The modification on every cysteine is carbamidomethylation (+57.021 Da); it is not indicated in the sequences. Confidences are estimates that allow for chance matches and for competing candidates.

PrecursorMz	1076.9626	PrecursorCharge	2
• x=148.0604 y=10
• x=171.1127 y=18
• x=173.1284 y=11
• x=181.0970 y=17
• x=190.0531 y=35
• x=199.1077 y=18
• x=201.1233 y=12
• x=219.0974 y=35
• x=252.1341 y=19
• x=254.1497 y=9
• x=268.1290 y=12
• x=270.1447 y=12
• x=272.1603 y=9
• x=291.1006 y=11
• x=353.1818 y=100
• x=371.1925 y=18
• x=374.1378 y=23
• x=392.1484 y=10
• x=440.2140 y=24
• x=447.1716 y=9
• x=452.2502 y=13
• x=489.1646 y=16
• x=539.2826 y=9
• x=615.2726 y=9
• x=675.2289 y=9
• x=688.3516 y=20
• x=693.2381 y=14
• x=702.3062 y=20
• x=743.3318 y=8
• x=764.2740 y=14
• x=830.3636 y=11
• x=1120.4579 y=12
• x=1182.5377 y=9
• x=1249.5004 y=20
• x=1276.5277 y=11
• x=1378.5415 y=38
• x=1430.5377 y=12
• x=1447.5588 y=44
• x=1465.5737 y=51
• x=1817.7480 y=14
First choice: (+42.01)-M(+15.99)TTDEGAKNNEESPTATVAE
Certainty: 0.99
PTMs: acetylation on the N-terminus and oxidation on M1; Mass error: -0.3 ppm; Explained intensity: 69%; Bonds covered: 11 of 19; Observed mass: 2151.911 Da; Order not shown by the fragments: D4-G6, K8-N10, P14-V18
Labelled peaks:
• x=148.0604 y=10 <y1>
• x=171.1127 y=18 <internal-VA>
• x=173.1284 y=11 <internal-TV-CO>
• x=181.0970 y=17 <internal-PT-H2O>
• x=190.0531 y=35 <b1>
• x=199.1077 y=18 <internal-PT>
• x=201.1233 y=12 <internal-TV>
• x=219.0974 y=35 <y2>
• x=252.1341 y=19 <internal-PTA-H2O>
• x=254.1497 y=9 <internal-ATV-H2O>
• x=268.1290 y=12 <?>
• x=270.1447 y=12 <internal-PTA>
• x=272.1603 y=9 <internal-ATV>
• x=291.1006 y=11 <b2>
• x=353.1818 y=100 <?>
• x=371.1925 y=18 <internal-PTAT>
• x=374.1378 y=23 <b3-H2O>
• x=392.1484 y=10 <b3>
• x=440.2140 y=24 <?>
• x=447.1716 y=9 <internal-TTDE>
• x=452.2502 y=13 <?>
• x=489.1646 y=16 <b4-H2O>
• x=539.2826 y=9 <?>
• x=615.2726 y=9 <?>
• x=675.2289 y=9 <b6-H2O>
• x=688.3516 y=20 <y7>
• x=693.2381 y=14 <b6>
• x=702.3062 y=20 <?>
• x=743.3318 y=8 <?>
• x=764.2740 y=14 <b7>
• x=830.3636 y=11 <?>
• x=1120.4579 y=12 <b10>
• x=1182.5377 y=9 <?>
• x=1249.5004 y=20 <b11>
• x=1276.5277 y=11 <?>
• x=1378.5415 y=38 <b12>
• x=1430.5377 y=12 <?>
• x=1447.5588 y=44 <b13-H2O>
• x=1465.5737 y=51 <b13>
• x=1817.7480 y=14 <b17-H2O>

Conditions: Source organism: Homo sapiens. The study maps phosphorylation sites on recombinant human Sgk3 kinase purified from two expression hosts, insect Sf9 cells and human HEK 293T cells, to check stimulation loop, turn motif and hydrophobic motif phosphorylation. Each purified protein was digested with GluC and analysed by LC-MS/MS. Affinity- and ion-exchange-purified Sgk3 was reduced, alkylated with iodoacetamide, digested with GluC in urea/ammonium bicarbonate, and desalted on C18 stagetips. Nano-LC on a C18 column with a 60 min gradient, then data-dependent HCD on a Q Exactive HF or HF-X. The sample: strain: HEK 293T cells (expression host); material: purified recombinant Sgk3 protein; extract: GluC digest. The peptides result from digestion with Glu-C. Peaks come from MaxQuant's processed lists, in which most multiply charged fragments are given as 1+.